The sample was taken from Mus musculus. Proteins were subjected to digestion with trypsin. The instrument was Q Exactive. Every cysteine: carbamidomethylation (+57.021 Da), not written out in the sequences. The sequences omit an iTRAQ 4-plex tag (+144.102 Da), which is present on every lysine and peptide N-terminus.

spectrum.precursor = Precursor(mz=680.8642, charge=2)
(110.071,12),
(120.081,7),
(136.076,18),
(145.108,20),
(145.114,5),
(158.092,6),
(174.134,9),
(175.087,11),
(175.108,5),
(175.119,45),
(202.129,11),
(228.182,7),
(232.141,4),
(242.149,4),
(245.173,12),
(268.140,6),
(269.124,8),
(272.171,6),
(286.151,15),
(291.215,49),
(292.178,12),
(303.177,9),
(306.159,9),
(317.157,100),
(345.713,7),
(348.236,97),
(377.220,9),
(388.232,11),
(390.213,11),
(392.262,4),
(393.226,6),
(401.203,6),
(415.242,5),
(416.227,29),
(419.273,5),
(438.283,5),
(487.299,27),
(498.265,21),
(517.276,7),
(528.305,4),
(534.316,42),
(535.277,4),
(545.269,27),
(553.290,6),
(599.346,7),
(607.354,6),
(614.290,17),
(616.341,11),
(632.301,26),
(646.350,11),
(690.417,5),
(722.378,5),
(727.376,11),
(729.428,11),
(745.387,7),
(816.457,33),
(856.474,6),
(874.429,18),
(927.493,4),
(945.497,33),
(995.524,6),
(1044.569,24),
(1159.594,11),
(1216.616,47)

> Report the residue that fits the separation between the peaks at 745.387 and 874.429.
For a gap of 129.042, the match is glutamate (E), with residue mass 129.043.

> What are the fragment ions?
145.108 is tag ion | 158.092 is y1-NH3 | 174.134 is a1 | 175.119 is y1 | 202.129 is b1 | 242.149 is int(IQ) | 286.151 is y2-NH3 | 303.177 is y2 | 317.157 is b2 | 388.232 is a3 | 401.203 is int(SIEA) | 416.227 is b3 | 487.299 is y4 | 517.276 is a4 | 545.269 is b4 | 614.290 is b5-H2O | 616.341 is y5 | 632.301 is b5 | 727.376 is b6-H2O | 729.428 is y6 | 745.387 is b6 | 816.457 is y7 | 874.429 is b7 | 927.493 is y8-H2O | 945.497 is y8 | 1044.569 is y9 | 1159.594 is y10

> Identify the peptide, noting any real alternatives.
GDVESIEAIQR
Confidence: 99%
Not ruled out: -

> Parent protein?
Leucine-rich PPR motif-containing protein, mitochondrial (Lrpprc, Q6PB66), residues 1152 to 1162.